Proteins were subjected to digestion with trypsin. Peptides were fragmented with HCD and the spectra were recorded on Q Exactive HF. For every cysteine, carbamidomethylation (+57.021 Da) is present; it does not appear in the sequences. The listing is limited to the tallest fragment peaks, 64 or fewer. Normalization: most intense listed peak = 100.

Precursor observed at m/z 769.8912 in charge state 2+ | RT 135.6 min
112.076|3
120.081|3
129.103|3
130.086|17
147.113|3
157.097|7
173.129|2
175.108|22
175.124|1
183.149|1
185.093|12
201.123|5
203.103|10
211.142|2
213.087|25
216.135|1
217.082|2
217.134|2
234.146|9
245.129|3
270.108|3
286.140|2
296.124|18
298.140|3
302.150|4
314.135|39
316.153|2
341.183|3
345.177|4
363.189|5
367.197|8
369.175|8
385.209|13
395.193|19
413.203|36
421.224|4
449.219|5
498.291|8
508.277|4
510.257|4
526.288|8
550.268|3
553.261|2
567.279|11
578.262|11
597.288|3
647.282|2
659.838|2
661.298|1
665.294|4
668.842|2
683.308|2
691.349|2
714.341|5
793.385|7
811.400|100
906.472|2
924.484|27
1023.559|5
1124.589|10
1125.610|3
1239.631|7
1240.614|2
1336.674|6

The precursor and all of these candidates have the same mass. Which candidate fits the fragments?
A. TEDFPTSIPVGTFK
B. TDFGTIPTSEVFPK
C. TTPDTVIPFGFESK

The answer is C.

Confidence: 99%
Interpreted peaks:
m/z 147.11: y1
m/z 234.15: y2
m/z 363.19: y3
m/z 510.26: y4
m/z 567.28: y5
m/z 714.34: y6
m/z 811.40: y7
m/z 924.48: y8
m/z 1023.56: y9
m/z 1124.59: y10
m/z 1239.63: y11
m/z 1336.67: y12
m/z 668.84: y12²⁺
m/z 203.10: b2
m/z 129.10: y1-H2O
m/z 130.09: y1-NH3
m/z 216.14: y2-H2O
m/z 345.18: y3-H2O
m/z 793.39: y7-H2O
m/z 906.47: y8-H2O
m/z 659.84: y12-H2O²⁺
m/z 185.09: b2-H2O
m/z 597.29: b6-H2O
m/z 175.11: a2
m/z 173.13: internal TV-CO
m/z 183.15: internal IP-CO
m/z 201.12: internal TV
m/z 211.14: internal IP
m/z 213.09: internal PD
m/z 217.08: internal DT
m/z 217.13: internal PF-CO
m/z 245.13: internal PF
m/z 296.12: internal TPD-H2O
m/z 298.14: internal DTV-H2O
m/z 302.15: internal PFG
m/z 314.14: internal TPD
m/z 316.15: internal DTV
m/z 413.20: internal PDTV
m/z 449.22: internal PFGF
m/z 526.29: internal PDTVI
m/z 578.26: internal PFGFE
m/z 665.29: internal PFGFES
m/z 120.08: imm. F